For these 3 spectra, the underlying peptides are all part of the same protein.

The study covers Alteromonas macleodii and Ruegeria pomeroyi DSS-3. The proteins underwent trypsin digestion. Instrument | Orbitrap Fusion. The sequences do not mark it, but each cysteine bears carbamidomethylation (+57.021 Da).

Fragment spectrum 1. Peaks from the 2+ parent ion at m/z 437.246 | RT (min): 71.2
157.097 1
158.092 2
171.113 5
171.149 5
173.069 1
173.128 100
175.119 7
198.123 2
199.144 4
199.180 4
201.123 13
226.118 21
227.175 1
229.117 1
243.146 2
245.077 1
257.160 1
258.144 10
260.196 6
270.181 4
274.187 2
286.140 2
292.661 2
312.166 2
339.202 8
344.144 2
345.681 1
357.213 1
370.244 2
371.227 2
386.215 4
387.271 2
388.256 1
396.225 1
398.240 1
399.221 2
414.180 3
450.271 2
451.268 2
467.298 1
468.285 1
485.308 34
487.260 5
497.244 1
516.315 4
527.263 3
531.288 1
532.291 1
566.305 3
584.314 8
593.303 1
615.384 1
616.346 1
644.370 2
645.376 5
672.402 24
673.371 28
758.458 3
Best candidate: SIGMPQLK
Confidence: confident
Peaks accounted for: y2 260.196, y3 388.256, y4 485.308, y5 616.346, y6 673.371, b2 201.123, b3 258.144, y3-H2O 370.244, y3-NH3 371.227, y4-H2O 467.298, y4-NH3 468.285, a2 173.128, IG internal 171.113, PQ-CO internal 198.123, PQ internal 226.118, PQL internal 339.202, GMPQ internal 414.180

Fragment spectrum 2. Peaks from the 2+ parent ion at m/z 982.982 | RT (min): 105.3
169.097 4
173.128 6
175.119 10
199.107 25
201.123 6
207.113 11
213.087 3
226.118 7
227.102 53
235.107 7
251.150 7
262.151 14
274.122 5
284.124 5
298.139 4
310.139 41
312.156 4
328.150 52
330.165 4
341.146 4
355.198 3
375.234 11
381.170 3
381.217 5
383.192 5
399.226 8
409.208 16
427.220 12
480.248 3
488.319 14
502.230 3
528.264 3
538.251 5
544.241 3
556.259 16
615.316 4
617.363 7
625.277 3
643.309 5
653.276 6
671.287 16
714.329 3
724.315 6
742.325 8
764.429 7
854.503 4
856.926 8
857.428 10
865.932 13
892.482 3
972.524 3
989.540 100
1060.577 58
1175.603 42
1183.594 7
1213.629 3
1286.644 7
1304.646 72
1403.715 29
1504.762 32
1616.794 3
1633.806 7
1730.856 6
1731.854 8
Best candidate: YAPETVEDAPQFELLSR
Confidence: confident
Peaks accounted for: y1 175.119, y2 262.151, y3 375.234, y4 488.319, y5 617.363, y6 764.429, y7 892.482, y8 989.540, y9 1060.577, y10 1175.603, y11 1304.646, y12 1403.715, y13 1504.762, y14 1633.806, y15 1730.856, y15(2+) 865.932, b2 235.107, y11-H2O 1286.644, y15-H2O(2+) 856.926, b5-H2O 544.241, b6-H2O 643.309, a2 207.113, AP internal 169.097, TV-CO internal 173.128, PE-CO internal 199.107, TV internal 201.123, PQ internal 226.118, PE internal 227.102, DAP internal 284.124, APE internal 298.139, PET-H2O internal 310.139, ETV-H2O internal 312.156, PET internal 328.150, ETV internal 330.165, PETV internal 427.220, PQFE internal 502.230, PETVE internal 556.259, PQFEL internal 615.316, PETVED internal 671.287, y15-H2O(2+) isotope 857.428, y15 isotope 1731.854

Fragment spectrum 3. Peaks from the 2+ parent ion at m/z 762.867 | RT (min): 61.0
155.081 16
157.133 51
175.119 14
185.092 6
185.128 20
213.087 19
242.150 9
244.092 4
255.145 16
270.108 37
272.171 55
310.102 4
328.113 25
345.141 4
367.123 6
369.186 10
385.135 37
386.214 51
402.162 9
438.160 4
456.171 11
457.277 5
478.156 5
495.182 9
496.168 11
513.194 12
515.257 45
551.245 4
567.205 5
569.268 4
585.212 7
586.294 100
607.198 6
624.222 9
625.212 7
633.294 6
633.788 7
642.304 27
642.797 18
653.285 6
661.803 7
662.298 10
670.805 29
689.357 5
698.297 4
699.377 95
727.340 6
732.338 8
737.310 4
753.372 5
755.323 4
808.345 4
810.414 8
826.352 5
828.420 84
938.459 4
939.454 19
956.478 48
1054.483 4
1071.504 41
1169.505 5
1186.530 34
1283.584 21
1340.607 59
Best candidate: AIGPDDQELAENPR
Confidence: confident
Peaks accounted for: y1 175.119, y2 272.171, y3 386.214, y4 515.257, y5 586.294, y6 699.377, y7 828.420, y8 956.478, y9 1071.504, y10 1186.530, y11 1283.584, y12 1340.607, y12(2+) 670.805, b2 185.128, b3 242.150, b8 826.352, y2-NH3 255.145, y3-NH3 369.186, y5-NH3 569.268, y7-H2O 810.414, y8-H2O 938.459, y9-NH3 1054.483, y10-NH3 1169.505, y11-H2O(2+) 633.294, y11-NH3(2+) 633.788, y12-H2O(2+) 661.803, y12-NH3(2+) 662.298, b6-H2O 551.245, b8-H2O 808.345, a2 157.133, GP internal 155.081, PD-CO internal 185.092, PD internal 213.087, DQ internal 244.092, GPD internal 270.108, PDD internal 328.113, GPDD internal 385.135, PDDQ internal 456.171, PDDQE internal 585.212, PDDQEL internal 698.297

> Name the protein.
Ribosomal RNA small subunit methyltransferase H (rsmH, Q5LU79, Ruegeria pomeroyi).

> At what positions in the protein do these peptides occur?
YAPETVEDAPQFELLSR (266-282), AIGPDDQELAENPR (284-297), SIGMPQLK (320-327).

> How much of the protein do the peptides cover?
Together they cover 39 out of 331 residues (12%).